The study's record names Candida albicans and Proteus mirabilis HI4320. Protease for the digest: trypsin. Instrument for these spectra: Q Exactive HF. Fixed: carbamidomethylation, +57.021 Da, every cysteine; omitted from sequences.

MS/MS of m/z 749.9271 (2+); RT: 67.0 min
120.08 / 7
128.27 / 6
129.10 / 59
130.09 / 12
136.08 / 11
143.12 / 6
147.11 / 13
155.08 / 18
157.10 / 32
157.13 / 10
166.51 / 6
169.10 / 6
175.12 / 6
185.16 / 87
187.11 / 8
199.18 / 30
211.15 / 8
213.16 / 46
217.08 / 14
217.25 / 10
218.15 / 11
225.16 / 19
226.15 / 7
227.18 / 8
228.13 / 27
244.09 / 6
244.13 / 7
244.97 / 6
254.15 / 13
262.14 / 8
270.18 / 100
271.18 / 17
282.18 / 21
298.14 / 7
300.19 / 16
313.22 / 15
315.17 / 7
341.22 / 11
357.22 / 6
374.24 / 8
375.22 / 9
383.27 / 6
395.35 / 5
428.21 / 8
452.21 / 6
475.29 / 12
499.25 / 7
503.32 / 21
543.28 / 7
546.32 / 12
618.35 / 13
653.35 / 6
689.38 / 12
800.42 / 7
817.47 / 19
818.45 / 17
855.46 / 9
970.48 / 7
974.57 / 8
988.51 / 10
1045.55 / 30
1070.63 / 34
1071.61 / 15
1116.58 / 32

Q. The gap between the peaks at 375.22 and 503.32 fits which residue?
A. The residue mass of lysine (K) is 128.09, which matches the gap of 128.10.

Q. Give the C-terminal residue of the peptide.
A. Lysine [K].

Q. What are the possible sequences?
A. GVLIAGGIEADKLDK (99%)

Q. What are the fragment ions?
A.
ion	m/z
a2	129.10
y1-NH3	130.09
y1	147.11
b2	157.10
internal-GGI	228.13
y2-H2O	244.13
y2	262.14
b3	270.18
internal-ADK	315.17
y3-H2O	357.22
y3	375.22
b4	383.27
y4	503.32
y5	618.35
y6	689.38
y7-H2O	800.42
y9	988.51
y10	1045.55
y11	1116.58
Likely co-fragmented peptide: LVSEPGVGTIATGVAK [z=2] - b2 213.16, y2 218.15, b3 300.19, y4 374.24, y5 475.29, y6 546.32, y9 817.47